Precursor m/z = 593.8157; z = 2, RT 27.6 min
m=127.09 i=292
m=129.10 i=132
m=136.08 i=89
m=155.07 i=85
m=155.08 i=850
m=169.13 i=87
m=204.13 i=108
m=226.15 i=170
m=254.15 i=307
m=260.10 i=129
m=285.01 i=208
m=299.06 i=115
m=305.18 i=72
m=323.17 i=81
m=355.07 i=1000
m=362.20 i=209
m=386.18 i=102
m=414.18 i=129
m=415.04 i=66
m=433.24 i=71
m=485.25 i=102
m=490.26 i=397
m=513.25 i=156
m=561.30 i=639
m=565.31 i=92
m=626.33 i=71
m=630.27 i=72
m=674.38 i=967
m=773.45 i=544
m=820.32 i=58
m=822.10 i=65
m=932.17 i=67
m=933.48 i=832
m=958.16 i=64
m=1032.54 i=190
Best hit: GPVC(cam)VLAGAGTGK (confidence 0.99)
Elemental formula: C50H87N15O16S
Calculated mass: 1185.6176 Da
Error: -0.6 ppm
Intensity explained: 76%
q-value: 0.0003
Observed mass: 1185.617 Da
Labelled peaks:
m=127.09 i=292 [a2+]
m=129.10 i=132 [y1-H2O+]
m=136.08 i=89 [?]
m=155.07 i=85 [?]
m=155.08 i=850 [b2+]
m=169.13 i=87 [?]
m=204.13 i=108 [y2+]
m=226.15 i=170 [a3+]
m=254.15 i=307 [b3+]
m=260.10 i=129 [VC(cam) internal]
m=285.01 i=208 [?]
m=299.06 i=115 [?]
m=305.18 i=72 [y3+]
m=323.17 i=81 [?]
m=355.07 i=1000 [?]
m=362.20 i=209 [y4+]
m=386.18 i=102 [a4+]
m=414.18 i=129 [b4+]
m=415.04 i=66 [?]
m=433.24 i=71 [y5+]
m=485.25 i=102 [a5+]
m=490.26 i=397 [y6+]
m=513.25 i=156 [b5+]
m=561.30 i=639 [y7+]
m=565.31 i=92 [y12++]
m=626.33 i=71 [b6+]
m=630.27 i=72 [?]
m=674.38 i=967 [y8+]
m=773.45 i=544 [y9+]
m=820.32 i=58 [?]
m=822.10 i=65 [?]
m=932.17 i=67 [?]
m=933.48 i=832 [y10+]
m=958.16 i=64 [?]
m=1032.54 i=190 [y11+]

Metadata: The sample analysed here came from Mycolicibacterium smegmatis. Sample details: material: cells; genotype: ApeB-FLAG; treatment: anhydrotetracycline induction; dose: 10 ng/mL anhydrotetracycline; time: exponential phase (6 h); medium: Middlebrook 7H9 with 0.2% glycerol and 0.05% Tween 80; extract: anti-FLAG immunoprecipitation eluate. Digestion enzyme: trypsin. The fragmentation method was HCD, and the measurements were made on Orbitrap Fusion Lumos.